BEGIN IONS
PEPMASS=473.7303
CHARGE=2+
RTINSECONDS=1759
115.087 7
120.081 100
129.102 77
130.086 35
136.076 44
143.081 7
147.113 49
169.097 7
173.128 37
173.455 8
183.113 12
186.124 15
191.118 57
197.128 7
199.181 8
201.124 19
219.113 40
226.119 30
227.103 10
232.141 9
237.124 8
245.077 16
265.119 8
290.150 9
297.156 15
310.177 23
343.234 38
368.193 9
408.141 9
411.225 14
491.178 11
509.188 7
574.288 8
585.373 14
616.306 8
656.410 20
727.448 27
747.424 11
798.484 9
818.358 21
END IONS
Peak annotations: y1 +K at 147.113; y2 +Y at 310.177; y3 +T at 411.225; y4 +Y at 574.288; y6 +DE at 818.358; y1-H2O at 129.102; y1-NH3 at 130.086; b2-H2O at 226.119; b2-NH3 at 227.103; DEY internal at 408.141; DEYT internal at 509.188; Imm-Y at 136.076
Leading candidate: KDEYTYK (prob. 0.99)
Mass error: +1.8 ppm | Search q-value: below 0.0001 | Protein's organism: Fusobacterium nucleatum | Measured neutral mass: 945.446 Da

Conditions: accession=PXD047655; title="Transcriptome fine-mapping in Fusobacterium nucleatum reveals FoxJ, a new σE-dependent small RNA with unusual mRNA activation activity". The biological material was derived from Fusobacterium nucleatum subsp. nucleatum ATCC 23726. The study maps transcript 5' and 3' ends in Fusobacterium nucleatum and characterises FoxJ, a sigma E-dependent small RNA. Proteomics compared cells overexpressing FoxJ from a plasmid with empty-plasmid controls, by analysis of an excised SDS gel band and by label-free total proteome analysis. Conditions of this sample: strain: ATCC 23726; material: cells; genome: NZ_CP028109.1. Proteins were subjected to digestion with trypsin. How were the spectra acquired? On Orbitrap Fusion, using HCD.